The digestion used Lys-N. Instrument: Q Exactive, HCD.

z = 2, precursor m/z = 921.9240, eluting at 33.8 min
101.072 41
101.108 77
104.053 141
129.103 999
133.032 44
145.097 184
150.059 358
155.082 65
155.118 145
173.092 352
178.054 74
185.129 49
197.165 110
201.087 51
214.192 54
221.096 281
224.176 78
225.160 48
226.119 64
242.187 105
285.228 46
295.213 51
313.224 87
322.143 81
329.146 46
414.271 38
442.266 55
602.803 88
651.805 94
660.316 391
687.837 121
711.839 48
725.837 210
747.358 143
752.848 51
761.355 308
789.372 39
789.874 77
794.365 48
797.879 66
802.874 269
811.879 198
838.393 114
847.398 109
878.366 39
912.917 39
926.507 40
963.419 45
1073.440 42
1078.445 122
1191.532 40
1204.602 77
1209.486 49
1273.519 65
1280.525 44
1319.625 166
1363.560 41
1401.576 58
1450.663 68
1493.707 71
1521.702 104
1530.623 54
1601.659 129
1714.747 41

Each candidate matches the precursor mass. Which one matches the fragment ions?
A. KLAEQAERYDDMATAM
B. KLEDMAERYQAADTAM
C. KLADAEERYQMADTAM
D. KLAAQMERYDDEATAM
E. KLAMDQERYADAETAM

A - KLAEQAERYDDMATAM. Matched b and y ions per candidate: 23 for A, 10 for B, 14 for C, 14 for D and 12 for E.

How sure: confident, 99%
What each peak is:
150.059  y1 +M
221.096  y2 +A
322.143  y3 +T
1073.440  y9
1273.519  y11 +AE
1401.576  y12 +Q
1530.623  y13 +E
1601.659  y14 +A
1714.747  y15 +L
242.187  b2 +KL
313.224  b3 +A
442.266  b4 +E
926.507  b8
1204.602  b10 +YD
602.803  b10++
1319.625  b11 +D
660.316  b11++
1450.663  b12 +M
725.837  b12++
1521.702  b13 +A
761.355  b13++
811.879  b14++ +T
847.398  b15++ +A
224.176  b2-H2O
225.160  b2-NH3
295.213  b3-H2O
651.805  b11-NH3++
752.848  b13-NH3++
802.874  b14-H2O++
838.393  b15-H2O++
101.108  a1
214.192  a2
285.228  a3
414.271  a4
1493.707  a13
912.917  prec-H2O++
145.097  int AT-CO
155.082  int AT-H2O
173.092  int AT
185.129  int LA
201.087  int AE
329.146  int AEQ
101.072  Imm-Q
104.053  Imm-M